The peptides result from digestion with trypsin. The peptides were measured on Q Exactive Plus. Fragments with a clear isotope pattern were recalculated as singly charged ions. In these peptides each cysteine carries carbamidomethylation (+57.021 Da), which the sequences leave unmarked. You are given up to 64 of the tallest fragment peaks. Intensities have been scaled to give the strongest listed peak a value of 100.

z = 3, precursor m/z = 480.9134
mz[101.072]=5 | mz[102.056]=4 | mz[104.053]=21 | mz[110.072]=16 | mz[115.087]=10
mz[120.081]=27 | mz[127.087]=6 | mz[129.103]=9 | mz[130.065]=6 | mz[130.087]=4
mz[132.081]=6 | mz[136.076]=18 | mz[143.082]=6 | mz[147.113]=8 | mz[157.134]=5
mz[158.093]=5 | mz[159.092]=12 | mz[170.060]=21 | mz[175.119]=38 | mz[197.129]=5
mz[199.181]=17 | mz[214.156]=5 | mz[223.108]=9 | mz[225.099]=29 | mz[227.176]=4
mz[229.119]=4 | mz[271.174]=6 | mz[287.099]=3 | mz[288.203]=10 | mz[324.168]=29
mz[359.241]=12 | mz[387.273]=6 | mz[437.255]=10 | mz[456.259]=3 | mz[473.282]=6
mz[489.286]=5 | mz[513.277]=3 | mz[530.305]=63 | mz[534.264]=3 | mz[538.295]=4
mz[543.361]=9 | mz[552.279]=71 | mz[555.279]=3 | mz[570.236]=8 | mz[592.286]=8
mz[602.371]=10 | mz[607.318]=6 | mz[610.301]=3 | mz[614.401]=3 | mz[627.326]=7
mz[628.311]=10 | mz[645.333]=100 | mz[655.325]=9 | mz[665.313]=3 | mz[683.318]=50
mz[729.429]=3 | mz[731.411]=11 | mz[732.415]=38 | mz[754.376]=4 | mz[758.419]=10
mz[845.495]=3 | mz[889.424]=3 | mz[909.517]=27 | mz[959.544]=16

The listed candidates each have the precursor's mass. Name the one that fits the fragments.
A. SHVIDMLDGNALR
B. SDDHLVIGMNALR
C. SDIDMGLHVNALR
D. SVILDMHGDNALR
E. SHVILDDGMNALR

Select A (SHVIDMLDGNALR). The b and y ion matches total 12 for A, 5 for B, 4 for C, 5 for D and 7 for E.

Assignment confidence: confident, 99%
Fragment annotation: imm(M) 104.053, imm(H) 110.072, y1-NH3 158.093, y1 175.119, b2 225.099, ID internal 229.119, y2-NH3 271.174, DGN internal 287.099, y2 288.203, b3 324.168, y3 359.241, b4 437.255, y4-NH3 456.259, y4 473.282, y5-NH3 513.277, y5 530.305, b5-H2O 534.264, b5 552.279, y6-H2O 627.326, y6-NH3 628.311, y6 645.333, a6 655.325, b6-H2O 665.313, b6 683.318, y7 758.419